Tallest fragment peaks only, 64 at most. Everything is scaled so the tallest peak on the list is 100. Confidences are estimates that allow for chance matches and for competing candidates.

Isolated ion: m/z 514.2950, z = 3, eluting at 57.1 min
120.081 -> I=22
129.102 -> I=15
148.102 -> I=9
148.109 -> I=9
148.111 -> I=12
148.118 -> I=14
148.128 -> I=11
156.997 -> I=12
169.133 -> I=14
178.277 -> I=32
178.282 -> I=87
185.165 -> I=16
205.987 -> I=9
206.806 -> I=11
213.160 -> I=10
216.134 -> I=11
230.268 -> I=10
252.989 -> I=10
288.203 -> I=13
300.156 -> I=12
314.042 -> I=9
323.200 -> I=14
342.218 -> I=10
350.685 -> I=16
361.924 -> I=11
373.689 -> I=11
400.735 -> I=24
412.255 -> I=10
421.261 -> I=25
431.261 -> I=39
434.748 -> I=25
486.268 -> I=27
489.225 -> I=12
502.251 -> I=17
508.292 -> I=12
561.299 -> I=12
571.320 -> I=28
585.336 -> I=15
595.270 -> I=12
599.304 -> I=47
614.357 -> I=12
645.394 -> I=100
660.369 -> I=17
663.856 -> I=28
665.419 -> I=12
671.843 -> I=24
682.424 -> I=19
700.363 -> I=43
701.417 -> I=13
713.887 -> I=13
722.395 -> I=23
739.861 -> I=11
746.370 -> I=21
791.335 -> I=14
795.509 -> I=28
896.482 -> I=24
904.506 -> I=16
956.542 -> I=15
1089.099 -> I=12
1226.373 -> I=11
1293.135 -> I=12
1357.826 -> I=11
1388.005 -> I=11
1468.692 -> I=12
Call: IRPTITIFPPEEK (very likely)
Precursor error: -1.9 ppm
Cleavages seen: 4 of 12
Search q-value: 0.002
Protein: Nitric oxide synthase oxygenase (nos, O34453)
Protein's organism: Bacillus subtilis
Observed mass: 1539.863 Da
Stretches of unproven order: I1-T6, P10-K13
Peak assignments: imm F 120.081 | y1-H2O+ 129.102 | y5++ 300.156 | y6++ 373.689 | y4+ 502.251 | precursor-H2O+++ 508.292 | y5+ 599.304 | b6+ 682.424 | y6+ 746.370 | b7+ 795.509

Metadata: Sample source (organism): Bacillus subtilis subsp. subtilis str. 168. Recorded for this sample: strain: 168; material: cells, soluble proteome; treatment: in-cell crosslinking with DSSO; extract: crosslinked peptides enriched by cation exchange and size exclusion chromatography. Enzymatic digestion was performed using trypsin. MS instrument: Orbitrap Fusion Lumos.